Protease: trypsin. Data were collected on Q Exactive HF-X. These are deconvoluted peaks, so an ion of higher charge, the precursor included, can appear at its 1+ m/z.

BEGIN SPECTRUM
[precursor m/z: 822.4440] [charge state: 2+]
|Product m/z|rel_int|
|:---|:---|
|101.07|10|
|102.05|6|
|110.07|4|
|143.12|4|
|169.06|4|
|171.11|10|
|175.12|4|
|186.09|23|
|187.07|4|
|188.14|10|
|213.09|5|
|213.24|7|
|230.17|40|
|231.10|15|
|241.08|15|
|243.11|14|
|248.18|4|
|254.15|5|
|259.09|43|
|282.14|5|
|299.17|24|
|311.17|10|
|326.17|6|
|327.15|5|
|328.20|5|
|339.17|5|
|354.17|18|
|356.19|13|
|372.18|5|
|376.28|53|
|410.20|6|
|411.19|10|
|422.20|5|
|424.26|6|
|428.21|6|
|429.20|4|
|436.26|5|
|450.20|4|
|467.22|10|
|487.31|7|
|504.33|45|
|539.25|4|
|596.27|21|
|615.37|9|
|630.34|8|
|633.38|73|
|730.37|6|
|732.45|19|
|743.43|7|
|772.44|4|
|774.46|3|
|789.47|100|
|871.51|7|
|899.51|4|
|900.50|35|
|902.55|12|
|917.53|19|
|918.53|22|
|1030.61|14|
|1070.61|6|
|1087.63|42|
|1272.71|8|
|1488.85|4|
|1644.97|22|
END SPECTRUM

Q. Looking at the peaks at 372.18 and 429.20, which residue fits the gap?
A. Here the gap is 57.02, a match for glycine (G) with its residue mass of 57.02.

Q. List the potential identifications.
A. EELGQGLQGVEQK[+229.1629]
How sure: 99%
Other possibilities: none

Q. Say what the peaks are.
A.
789.47	y5
633.38	y3
376.28	y1
504.33	y2
259.09	b2
1087.63	y8
230.17	intact tag
900.50	y6-17
299.17	int(LGQ)
186.09	int(GQ)
918.53	y6 iso1
596.27	b6-18
732.45	y4
917.53	y6
354.17	b3-18
241.08	b2-18
231.10	a2
243.11	int(GQG)
1030.61	y7
356.19	int(LGQG)
101.07	Q immonium
171.11	int(LG)
411.19	b4-18
615.37	y3-18
1272.71	y10
487.31	y2-17
102.05	a1
428.21	int(ELGQ)
1070.61	y8-17
372.18	b3
899.51	y6-18
429.20	b4
772.44	y5-17
143.12	int(LG-28)
539.25	b5-18

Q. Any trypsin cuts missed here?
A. None were missed.

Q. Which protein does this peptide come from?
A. Cytoskeleton-associated protein 4 (CKAP4, Q07065), residues 149 to 161.

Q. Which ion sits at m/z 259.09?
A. The peak at m/z 259.09 belongs to b2, i.e. the first 2 residues (EE), charge 1+.

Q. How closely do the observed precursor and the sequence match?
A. m/z calculated: 822.4437. Resulting error: +0.3 ppm.